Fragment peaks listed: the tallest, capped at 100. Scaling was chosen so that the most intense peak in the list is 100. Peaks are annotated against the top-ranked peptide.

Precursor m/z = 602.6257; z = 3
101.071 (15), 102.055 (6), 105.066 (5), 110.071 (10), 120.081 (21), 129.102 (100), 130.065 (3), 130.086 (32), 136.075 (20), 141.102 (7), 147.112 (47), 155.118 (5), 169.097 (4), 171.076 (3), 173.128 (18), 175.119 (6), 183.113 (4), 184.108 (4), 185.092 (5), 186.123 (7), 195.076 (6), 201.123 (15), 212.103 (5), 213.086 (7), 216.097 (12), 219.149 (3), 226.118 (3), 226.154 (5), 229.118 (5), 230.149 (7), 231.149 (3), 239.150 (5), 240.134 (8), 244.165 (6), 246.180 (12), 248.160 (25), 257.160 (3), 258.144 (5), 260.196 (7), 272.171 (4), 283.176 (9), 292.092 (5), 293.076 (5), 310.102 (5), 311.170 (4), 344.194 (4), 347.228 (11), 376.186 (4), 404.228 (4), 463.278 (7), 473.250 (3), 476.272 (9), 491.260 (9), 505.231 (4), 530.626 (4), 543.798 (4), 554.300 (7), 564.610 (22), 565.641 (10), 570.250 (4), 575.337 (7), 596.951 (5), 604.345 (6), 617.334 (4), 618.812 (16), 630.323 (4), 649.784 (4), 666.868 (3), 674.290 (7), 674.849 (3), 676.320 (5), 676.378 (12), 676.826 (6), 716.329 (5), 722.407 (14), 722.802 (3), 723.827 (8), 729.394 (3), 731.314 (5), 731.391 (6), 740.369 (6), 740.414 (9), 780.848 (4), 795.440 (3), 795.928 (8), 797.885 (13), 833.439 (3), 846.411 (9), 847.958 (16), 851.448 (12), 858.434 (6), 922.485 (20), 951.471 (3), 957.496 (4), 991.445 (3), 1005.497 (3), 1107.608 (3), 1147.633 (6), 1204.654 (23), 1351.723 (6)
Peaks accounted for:
  147.112 y1
  246.180 y2
  173.128 y3 2+
  951.471 y7
  618.812 y9 2+
  676.320 y10 2+
  740.369 y11 2+
  797.885 y12 2+
  846.411 y13 2+
  564.610 y13 3+
  212.103 b2
  570.250 b5
  649.784 b10 2+
  731.314 b11 2+
  780.848 b12 2+
  129.102 y1-H2O
  130.086 y1-NH3
  195.076 b2-NH3
  310.102 b3-NH3
  722.802 b11-NH3 2+
  184.108 a2
  596.951 prec-NH3 3+
  102.055 Imm-E
  136.075 Imm-Y
  676.826 y10 2+ isotope
Interpretation: NPDKDERPWC(+57.02)YVVK (0.99)
Modified residues: carbamidomethylation on C10 | Formula: C80H120N22O24S | Monoisotopic mass: 1804.8567 Da | Precursor mass error: -0.8 ppm | Share of listed intensity explained: 41% | Bond coverage: 10 of 13

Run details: The peptides result from digestion with trypsin. Tandem mass spectra were obtained on Q Exactive HF-X.